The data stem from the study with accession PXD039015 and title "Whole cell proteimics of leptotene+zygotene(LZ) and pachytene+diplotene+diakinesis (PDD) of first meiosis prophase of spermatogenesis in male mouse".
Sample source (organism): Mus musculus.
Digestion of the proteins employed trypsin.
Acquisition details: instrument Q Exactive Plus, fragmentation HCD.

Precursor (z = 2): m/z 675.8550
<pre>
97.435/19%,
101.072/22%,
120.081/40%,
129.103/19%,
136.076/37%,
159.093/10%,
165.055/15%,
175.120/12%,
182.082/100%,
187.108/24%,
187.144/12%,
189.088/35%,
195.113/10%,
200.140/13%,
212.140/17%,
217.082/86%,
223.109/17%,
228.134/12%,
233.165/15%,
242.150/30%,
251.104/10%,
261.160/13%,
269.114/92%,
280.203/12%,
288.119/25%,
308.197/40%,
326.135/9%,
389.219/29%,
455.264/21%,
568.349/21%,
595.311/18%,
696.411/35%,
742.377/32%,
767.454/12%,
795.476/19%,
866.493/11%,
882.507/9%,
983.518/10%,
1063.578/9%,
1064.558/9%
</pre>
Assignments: y1 +Y 182.082 | y2 +S 269.114 | y9 1063.578 | b2 +SE 217.082 | b3 +A 288.119 | b6 +PPI 595.311 | b7 +F 742.377 | b9 +LQ 983.518 | y2-H2O 251.104 | a2 189.088 | VS internal 187.108 | PP internal 195.113 | QV-CO internal 200.140 | QV internal 228.134 | IF-CO internal 233.165 | LQ internal 242.150 | IF internal 261.160 | PPI internal 308.197 | FLQ internal 389.219 | PPIF internal 455.264 | PPIFL internal 568.349 | PPIFLQ internal 696.411 | immonium Q 101.072 | immonium F 120.081 | immonium Y 136.076
Sequence: SEAPPIFLQVSY [high]
Modifications: none | Formula: C64H95N13O19 | Matched intensity: 79% | Bond coverage: 7 of 11 | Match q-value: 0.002 | Protein match: Probable threonine protease PRSS50 (Prss50, Q8BLH5) | Location: 391-402 | Species: Mus musculus | Observed mass: 1349.695 Da | Order taken from the database: S1-E2, P4-I6, L8-Q9